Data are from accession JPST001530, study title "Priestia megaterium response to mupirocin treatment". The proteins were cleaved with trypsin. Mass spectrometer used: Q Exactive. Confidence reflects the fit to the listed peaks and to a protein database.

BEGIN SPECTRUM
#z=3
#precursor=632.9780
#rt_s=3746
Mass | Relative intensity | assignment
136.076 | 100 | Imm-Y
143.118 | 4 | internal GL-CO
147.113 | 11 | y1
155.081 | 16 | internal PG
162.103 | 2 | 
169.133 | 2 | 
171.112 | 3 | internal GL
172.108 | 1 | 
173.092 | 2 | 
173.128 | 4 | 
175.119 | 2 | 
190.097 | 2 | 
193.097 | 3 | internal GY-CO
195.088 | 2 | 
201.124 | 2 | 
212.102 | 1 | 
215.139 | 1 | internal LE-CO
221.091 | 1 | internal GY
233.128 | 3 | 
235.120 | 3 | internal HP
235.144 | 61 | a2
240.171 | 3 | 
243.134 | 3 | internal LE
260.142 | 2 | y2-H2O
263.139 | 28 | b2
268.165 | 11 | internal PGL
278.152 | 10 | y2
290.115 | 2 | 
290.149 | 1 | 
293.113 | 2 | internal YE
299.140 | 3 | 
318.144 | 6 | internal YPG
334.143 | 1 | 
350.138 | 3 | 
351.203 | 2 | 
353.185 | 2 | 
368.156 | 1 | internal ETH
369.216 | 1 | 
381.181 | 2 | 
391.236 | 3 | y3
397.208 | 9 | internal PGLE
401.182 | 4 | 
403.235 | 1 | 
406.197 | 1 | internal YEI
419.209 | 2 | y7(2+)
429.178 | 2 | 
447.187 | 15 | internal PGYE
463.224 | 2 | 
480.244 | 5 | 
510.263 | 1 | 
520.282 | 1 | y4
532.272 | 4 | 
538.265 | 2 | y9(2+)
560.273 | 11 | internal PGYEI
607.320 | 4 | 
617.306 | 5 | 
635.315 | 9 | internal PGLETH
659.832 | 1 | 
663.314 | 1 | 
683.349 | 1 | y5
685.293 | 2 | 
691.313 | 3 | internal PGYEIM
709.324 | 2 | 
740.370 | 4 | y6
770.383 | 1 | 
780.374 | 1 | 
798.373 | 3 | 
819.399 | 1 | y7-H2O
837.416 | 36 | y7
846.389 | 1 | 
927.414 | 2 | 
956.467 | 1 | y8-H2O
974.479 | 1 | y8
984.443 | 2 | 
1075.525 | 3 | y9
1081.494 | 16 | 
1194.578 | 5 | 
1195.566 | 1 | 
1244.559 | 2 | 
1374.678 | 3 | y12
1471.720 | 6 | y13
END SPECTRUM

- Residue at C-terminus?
  That is lysine (K).

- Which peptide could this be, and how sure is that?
  VYYPGLETHPGYEIMK (firm)

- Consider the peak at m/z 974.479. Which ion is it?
  At m/z 974.479 the ion is y8, which denotes the last 8 residues (HPGYEIMK), charge 1+.

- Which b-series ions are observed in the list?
  b2.

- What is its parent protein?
  Glycine cleavage system P-family protein (BG04_3710, A0A0B6AFC5), residues 272 to 287.